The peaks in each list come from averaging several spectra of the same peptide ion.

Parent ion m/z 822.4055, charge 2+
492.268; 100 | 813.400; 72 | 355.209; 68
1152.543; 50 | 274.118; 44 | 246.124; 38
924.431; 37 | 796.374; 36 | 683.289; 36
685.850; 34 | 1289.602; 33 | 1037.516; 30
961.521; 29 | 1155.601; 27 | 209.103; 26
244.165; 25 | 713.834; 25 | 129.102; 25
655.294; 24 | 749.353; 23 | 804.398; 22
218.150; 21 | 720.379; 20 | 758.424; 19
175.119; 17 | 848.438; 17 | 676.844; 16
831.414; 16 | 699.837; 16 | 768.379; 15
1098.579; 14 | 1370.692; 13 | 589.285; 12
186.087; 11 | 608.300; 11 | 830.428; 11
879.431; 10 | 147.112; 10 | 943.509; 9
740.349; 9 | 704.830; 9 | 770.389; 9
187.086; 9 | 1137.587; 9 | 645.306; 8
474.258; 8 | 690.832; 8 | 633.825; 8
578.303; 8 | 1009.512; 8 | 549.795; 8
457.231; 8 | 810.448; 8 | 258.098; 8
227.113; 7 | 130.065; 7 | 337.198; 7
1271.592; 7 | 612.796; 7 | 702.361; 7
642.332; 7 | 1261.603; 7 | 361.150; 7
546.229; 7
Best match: SWSQGHLQIN[Deamidated]HHAK (prob. 99%)
Molecular formula: C72H106N24O21
Calculated monoisotopic mass: 1642.7964 Da
Intensity explained: 81%
Cleavages seen: 12 of 13
From protein: Hydroxycarboxylate dehydrogenase B (hcxB, P30178)
Location: 59-72
Order not shown by the fragments: S1-W2
Peak labels: 129.102: y(1)-H2O, 147.112: y(1), 186.087: int QG, 209.103: int HA, 218.150: y(2), 246.124: a(2), 274.118: b(2), 337.198: y(3)-H2O, 355.209: y(3), 361.150: b(3), 474.258: y(4)-H2O, 492.268: y(4), 546.229: b(5), 549.795: y(9)^2+, 578.303: y(10)^2+, 633.825: y(11)-NH3^2+, 642.332: y(11)^2+, 645.306: b(11)^2+, 655.294: a(6), 676.844: y(12)-H2O^2+, 683.289: b(6), 685.850: y(12)^2+, 704.830: b(12)-H2O^2+, 713.834: b(12)^2+, 720.379: y(6), 740.349: b(13)-H2O^2+, 749.353: b(13)^2+, 768.379: a(7), 796.374: b(7), 813.400: parent-H2O^2+, 831.414: y(7)-NH3, 848.438: y(7), 924.431: b(8), 961.521: y(8), 1009.512: a(9), 1037.516: b(9), 1098.579: y(9), 1152.543: b(10), 1155.601: y(10), 1261.603: a(11), 1271.592: b(11)-H2O, 1289.602: b(11), 1370.692: y(12)

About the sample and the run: Source species: Escherichia coli. Dissociation method: HCD.